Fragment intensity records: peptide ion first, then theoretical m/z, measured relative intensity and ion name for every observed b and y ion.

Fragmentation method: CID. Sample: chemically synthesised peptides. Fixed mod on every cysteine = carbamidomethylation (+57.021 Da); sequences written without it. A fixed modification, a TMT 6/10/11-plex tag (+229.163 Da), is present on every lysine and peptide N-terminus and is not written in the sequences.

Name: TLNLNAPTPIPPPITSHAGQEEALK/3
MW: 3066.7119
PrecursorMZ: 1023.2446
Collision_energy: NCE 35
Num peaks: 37
376.276 4 y1
489.360 2 y2
558.345 2 b3
560.397 2 y3
606.333 1 y9++
671.429 2 b4
689.440 2 y4
700.373 2 y11++
785.472 7 b5
805.441 6 y13++
818.482 3 y5
853.967 11 y14++
856.509 14 b6
902.494 100 y15++
946.541 2 y6
953.562 1 b7
997.567 2 b17++
1003.562 7 y7
1007.562 1 y17++
1054.609 7 b8
1061.597 1 b19++
1074.599 6 y8
1106.612 6 y19++
1125.626 2 b20++
1142.131 3 y20++
1190.147 2 b21++
1211.658 2 y9
1254.668 2 b22++
1255.694 1 y22++
1264.746 37 b10
1290.187 1 b23++
1298.690 3 y10
1346.729 2 b24++
1399.738 2 y11
1609.875 2 y13
1706.927 3 y14
1803.980 4 y15

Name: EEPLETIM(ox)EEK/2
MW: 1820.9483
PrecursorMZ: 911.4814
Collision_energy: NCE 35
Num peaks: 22
359.213 30 b1
376.276 28 y1
488.255 100 b2
505.318 27 y2
585.308 5 b3
634.361 17 y3
667.857 3 y9++
698.392 18 b4
732.379 2 y10++
781.396 17 y4
827.435 50 b5
894.480 10 y5
928.482 16 b6
995.528 33 y6
1041.567 20 b7
1124.571 15 y7
1188.602 6 b8
1237.655 2 y8
1317.645 19 b9
1334.708 72 y9
1446.687 20 b10
1463.750 17 y10

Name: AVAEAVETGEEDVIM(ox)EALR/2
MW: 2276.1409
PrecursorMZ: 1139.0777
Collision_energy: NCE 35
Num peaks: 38
359.240 10 y3
400.276 26 b2
471.313 33 b3
488.283 8 y4
546.274 2 y9++
600.355 81 b4
635.318 7 y5
671.393 88 b5
748.402 11 y6
754.351 2 y13++
770.461 98 b6
839.404 2 y15++
847.471 40 y7
899.504 100 b7
903.925 2 y16++
939.443 3 y17++
962.498 15 y8
988.978 2 y18++
1000.551 54 b8
1057.573 12 b9
1091.540 25 y9
1186.615 32 b10
1220.583 9 y10
1277.604 38 y11
1315.658 44 b11
1378.652 62 y12
1430.685 71 b12
1507.694 50 y13
1529.753 27 b13
1606.763 26 y14
1642.837 28 b14
1677.800 43 y15
1789.873 8 b15
1806.843 12 y16
1877.880 21 y17
1918.915 6 b16
1976.948 10 y18
1989.952 2 b17

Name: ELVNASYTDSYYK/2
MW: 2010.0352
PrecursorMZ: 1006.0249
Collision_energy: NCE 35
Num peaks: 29
359.213 24 b1
376.276 28 y1
472.297 33 b2
539.339 25 y2
571.365 30 b3
584.790 2 y7++
628.306 5 y8++
663.824 2 y9++
685.408 38 b4
702.402 20 y3
720.846 5 y10++
756.445 32 b5
770.380 30 y11++
789.434 100 y4
826.922 5 y12++
843.477 29 b6
904.461 15 y5
1006.541 2 b7
1107.588 8 b8
1168.572 21 y7
1222.615 65 b9
1255.604 40 y8
1309.647 8 b10
1326.641 23 y9
1440.684 37 y10
1472.711 8 b11
1539.753 20 y11
1635.774 10 b12
1652.837 12 y12

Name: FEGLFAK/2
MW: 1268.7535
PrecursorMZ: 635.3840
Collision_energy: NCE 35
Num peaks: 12
376.276 38 y1
377.239 29 b1
447.313 44 y2
506.281 71 b2
563.303 32 b3
594.381 56 y3
676.387 50 b4
707.465 15 y4
764.487 100 y5
823.455 38 b5
893.529 56 y6
894.492 32 b6